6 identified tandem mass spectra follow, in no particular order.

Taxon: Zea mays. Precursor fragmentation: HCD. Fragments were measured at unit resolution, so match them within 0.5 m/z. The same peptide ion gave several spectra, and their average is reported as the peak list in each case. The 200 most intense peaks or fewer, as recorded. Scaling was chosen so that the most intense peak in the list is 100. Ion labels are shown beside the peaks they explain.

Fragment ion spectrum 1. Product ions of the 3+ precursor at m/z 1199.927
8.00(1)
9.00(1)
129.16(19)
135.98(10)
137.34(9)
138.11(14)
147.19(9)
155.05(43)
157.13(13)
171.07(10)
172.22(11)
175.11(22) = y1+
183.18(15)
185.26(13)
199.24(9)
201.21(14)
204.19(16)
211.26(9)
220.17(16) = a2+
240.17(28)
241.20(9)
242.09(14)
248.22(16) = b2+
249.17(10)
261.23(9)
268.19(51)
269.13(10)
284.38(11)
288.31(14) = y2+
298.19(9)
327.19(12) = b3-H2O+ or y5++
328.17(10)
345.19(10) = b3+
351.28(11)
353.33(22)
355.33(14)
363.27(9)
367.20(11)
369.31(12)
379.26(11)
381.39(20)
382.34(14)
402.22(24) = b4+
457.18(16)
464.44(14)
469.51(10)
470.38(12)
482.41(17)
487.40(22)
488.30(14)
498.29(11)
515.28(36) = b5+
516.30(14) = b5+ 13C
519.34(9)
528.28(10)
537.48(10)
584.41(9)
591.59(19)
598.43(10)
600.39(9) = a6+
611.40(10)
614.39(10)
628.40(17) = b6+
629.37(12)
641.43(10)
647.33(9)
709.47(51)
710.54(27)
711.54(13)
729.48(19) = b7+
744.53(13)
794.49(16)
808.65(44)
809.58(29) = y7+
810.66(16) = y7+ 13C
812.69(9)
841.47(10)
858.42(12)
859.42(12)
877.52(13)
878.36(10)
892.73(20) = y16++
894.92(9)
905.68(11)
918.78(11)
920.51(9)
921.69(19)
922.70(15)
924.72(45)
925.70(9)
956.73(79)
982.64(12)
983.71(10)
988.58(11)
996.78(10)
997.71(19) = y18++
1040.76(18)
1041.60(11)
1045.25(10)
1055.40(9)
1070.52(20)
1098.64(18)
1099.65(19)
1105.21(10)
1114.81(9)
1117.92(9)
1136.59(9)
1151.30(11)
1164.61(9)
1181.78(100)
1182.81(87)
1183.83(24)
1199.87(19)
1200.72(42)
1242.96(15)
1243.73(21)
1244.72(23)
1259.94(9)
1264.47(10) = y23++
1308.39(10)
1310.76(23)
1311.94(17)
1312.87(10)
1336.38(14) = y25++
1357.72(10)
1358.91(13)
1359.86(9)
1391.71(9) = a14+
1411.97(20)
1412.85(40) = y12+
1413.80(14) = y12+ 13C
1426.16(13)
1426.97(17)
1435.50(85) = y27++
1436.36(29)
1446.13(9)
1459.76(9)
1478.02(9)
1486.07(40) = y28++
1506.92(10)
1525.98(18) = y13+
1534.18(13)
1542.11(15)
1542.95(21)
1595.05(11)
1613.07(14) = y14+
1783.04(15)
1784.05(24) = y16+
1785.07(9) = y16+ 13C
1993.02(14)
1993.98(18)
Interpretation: C(cam)SPGIITPTGSTSC(cam)ANPIGNSLTEPYIVGHN(deam)LLR
Estimated probability: 0.98

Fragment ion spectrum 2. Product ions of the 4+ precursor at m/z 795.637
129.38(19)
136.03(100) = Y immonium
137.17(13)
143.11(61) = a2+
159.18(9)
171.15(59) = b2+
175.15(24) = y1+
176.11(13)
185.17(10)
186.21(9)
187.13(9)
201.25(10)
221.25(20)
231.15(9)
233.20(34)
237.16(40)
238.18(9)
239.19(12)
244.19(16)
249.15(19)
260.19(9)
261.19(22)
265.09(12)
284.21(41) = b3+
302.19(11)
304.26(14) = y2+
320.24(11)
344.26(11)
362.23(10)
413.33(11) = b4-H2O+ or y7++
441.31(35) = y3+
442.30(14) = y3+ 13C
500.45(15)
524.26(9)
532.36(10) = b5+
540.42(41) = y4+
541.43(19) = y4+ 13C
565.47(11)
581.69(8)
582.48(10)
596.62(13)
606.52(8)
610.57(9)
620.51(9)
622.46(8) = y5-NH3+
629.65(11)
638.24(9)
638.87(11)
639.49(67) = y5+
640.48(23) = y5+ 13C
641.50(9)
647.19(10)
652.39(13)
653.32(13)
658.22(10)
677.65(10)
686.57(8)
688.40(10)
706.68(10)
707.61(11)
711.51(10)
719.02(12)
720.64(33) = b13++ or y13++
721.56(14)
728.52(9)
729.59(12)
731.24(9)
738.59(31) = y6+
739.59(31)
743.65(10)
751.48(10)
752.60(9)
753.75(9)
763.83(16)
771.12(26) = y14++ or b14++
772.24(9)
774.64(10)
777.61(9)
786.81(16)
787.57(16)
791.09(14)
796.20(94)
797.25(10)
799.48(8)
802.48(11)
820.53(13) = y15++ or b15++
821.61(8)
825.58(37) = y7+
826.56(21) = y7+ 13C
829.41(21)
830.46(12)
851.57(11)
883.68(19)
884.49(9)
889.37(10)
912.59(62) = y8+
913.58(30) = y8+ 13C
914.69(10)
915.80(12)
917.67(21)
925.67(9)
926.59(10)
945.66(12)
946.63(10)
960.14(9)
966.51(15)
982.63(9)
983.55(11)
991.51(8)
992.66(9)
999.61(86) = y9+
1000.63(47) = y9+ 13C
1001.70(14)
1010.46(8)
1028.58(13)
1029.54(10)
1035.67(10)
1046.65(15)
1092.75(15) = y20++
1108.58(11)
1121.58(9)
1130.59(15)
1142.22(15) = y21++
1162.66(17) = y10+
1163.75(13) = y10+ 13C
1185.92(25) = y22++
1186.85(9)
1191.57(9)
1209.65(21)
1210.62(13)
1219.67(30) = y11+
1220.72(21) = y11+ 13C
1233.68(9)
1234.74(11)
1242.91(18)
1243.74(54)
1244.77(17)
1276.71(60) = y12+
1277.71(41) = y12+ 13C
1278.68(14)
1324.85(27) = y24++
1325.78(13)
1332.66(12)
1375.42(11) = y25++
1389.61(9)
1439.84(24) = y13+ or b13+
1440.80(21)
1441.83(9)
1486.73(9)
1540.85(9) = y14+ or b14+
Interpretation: AVIFTYN(deam)SVDRDGTVTYGGYSSSVVVHER
Estimated probability: 0.99

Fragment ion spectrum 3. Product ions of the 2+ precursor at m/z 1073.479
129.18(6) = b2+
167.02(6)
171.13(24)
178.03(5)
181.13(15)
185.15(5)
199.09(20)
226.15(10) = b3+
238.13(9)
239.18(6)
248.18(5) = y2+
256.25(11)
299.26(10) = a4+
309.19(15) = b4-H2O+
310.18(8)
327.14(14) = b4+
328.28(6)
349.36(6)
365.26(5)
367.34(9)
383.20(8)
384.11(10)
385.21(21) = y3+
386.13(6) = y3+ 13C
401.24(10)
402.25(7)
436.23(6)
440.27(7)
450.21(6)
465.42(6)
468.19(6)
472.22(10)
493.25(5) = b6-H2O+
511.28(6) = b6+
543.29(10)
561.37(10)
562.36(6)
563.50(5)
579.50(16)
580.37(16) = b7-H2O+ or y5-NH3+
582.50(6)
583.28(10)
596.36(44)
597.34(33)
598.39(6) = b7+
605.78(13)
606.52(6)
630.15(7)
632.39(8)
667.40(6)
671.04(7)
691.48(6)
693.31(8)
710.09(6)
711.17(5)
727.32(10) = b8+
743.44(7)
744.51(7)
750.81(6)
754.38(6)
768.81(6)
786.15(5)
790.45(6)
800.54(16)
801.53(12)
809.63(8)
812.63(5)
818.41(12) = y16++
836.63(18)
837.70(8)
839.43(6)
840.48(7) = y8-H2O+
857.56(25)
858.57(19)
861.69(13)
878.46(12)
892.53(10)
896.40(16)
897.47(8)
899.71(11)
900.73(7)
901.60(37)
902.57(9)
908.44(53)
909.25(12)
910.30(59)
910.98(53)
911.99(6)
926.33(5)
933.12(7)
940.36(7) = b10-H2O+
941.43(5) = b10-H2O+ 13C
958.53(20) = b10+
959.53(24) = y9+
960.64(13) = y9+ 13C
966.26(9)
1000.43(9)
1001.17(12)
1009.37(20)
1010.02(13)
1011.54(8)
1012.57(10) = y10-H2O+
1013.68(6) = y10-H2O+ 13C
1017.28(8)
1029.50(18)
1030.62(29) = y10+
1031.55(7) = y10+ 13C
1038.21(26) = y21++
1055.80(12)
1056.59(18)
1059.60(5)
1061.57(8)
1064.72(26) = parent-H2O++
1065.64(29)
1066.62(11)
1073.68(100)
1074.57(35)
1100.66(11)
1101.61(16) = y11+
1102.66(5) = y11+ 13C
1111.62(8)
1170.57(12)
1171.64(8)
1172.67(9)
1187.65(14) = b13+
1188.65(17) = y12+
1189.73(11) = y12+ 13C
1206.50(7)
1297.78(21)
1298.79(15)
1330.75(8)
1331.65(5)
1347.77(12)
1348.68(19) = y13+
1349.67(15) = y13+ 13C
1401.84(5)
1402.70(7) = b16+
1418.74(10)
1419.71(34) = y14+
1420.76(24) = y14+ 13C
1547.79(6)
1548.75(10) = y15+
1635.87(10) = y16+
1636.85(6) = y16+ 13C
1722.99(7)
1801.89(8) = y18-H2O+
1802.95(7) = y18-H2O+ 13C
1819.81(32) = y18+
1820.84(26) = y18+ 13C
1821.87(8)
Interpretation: AGPTPSSEAC(cam)SAATGGFPN(deam)HTK
Estimated probability: 0.99

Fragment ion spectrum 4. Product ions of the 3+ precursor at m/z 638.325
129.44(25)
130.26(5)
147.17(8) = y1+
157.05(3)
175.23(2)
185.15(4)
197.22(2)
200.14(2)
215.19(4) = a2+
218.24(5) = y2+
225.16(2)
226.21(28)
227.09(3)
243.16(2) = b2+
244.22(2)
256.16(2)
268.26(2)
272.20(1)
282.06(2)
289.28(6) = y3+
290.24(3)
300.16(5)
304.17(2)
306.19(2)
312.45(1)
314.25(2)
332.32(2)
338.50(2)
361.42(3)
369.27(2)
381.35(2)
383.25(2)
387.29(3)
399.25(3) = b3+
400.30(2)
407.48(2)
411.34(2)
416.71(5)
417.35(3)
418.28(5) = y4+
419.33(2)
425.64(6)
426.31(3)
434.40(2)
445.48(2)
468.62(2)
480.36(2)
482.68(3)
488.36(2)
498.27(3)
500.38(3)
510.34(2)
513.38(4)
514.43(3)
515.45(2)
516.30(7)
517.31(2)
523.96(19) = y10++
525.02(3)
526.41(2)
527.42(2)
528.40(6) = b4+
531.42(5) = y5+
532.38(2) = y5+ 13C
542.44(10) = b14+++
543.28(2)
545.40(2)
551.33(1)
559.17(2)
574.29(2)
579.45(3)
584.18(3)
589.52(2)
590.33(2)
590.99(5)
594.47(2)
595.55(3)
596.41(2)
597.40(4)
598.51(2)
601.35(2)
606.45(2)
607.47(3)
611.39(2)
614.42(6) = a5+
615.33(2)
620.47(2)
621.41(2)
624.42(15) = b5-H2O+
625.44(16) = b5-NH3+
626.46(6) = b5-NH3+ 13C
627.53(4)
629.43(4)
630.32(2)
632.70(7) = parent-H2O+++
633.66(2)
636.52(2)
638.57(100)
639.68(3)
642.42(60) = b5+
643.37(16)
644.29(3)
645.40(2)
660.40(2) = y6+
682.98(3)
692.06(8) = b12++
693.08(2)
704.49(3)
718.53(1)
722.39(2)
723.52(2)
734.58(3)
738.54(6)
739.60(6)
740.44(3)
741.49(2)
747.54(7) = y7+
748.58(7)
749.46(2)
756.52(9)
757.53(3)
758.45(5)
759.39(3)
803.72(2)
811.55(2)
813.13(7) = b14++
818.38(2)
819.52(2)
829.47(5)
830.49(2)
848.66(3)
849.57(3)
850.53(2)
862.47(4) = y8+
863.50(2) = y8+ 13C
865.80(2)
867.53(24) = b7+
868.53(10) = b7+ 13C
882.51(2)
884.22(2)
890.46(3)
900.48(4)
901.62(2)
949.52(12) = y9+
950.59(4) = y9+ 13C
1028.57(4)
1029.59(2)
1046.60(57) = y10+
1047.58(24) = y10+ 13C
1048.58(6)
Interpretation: ELRENPKPSDSEIEAAK
Estimated probability: 0.99

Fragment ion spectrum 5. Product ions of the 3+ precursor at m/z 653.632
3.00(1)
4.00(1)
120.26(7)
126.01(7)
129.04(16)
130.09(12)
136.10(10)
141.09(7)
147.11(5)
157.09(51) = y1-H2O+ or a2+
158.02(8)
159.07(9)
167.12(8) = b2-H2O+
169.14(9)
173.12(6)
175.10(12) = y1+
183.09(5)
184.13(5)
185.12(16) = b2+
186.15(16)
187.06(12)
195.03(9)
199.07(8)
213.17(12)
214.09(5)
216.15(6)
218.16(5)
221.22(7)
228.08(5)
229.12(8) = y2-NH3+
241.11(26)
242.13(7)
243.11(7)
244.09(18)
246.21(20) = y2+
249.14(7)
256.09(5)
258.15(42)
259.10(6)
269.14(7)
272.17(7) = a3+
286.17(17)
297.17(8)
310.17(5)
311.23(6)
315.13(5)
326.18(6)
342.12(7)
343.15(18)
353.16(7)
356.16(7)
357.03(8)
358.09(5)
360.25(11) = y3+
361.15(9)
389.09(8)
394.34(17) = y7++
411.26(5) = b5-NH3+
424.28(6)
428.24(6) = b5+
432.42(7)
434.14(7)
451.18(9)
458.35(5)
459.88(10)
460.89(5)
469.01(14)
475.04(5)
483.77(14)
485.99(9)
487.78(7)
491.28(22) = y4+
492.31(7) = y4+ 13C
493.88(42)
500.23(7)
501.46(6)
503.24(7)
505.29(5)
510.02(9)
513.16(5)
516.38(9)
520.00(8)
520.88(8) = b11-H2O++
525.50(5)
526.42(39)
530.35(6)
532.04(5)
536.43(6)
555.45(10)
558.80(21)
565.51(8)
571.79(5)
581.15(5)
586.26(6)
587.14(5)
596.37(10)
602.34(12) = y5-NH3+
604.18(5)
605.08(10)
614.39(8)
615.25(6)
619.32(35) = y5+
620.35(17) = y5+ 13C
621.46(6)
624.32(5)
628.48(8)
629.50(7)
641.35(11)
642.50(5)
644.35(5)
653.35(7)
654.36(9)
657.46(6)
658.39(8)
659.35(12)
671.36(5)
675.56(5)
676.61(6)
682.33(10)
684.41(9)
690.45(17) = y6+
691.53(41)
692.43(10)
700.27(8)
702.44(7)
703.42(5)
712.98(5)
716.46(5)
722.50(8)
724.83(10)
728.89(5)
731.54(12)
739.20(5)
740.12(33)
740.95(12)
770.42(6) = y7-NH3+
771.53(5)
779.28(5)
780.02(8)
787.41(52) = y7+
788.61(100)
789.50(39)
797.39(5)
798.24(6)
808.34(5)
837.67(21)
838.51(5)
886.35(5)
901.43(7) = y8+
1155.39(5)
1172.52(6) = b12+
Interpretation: AIN(deam)GALEC(cam)GGNNPAQMNAR
Estimated probability: 0.95
Species: Zea mays

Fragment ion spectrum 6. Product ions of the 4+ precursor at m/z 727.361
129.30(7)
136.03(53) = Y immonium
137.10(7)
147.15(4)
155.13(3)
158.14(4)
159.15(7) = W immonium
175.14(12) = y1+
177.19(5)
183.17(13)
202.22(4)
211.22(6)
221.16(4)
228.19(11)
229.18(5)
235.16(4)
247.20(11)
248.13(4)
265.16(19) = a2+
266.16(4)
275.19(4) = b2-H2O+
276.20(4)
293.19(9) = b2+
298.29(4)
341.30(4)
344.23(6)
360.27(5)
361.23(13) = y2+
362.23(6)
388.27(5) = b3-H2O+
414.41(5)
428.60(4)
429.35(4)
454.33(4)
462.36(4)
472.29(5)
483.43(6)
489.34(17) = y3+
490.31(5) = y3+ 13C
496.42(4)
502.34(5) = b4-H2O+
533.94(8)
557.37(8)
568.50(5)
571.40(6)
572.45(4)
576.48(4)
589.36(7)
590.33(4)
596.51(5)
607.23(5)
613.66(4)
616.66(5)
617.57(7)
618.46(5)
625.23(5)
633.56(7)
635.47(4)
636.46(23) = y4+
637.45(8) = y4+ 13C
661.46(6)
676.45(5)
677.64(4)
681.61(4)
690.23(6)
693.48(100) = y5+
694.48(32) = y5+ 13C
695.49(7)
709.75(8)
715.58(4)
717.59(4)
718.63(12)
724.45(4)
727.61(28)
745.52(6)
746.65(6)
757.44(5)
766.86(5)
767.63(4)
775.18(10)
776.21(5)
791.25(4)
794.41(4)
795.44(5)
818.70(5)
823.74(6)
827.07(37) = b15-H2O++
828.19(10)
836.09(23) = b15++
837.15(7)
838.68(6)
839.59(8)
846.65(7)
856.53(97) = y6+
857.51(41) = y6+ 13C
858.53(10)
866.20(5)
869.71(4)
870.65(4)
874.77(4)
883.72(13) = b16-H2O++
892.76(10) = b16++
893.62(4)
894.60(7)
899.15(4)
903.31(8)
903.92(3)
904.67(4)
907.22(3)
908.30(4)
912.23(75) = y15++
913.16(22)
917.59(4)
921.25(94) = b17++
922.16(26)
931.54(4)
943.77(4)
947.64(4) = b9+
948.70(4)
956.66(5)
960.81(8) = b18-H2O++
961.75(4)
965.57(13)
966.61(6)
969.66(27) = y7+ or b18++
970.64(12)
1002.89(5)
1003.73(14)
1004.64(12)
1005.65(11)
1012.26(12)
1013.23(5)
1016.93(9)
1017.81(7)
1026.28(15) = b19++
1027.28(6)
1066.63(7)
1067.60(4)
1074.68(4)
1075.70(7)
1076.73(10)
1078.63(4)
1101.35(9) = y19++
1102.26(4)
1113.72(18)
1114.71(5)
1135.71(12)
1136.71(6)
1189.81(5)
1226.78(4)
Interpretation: EYLNSVGLAHREEGDLGPIYGFQWR
Estimated probability: 0.99
Species: Zea mays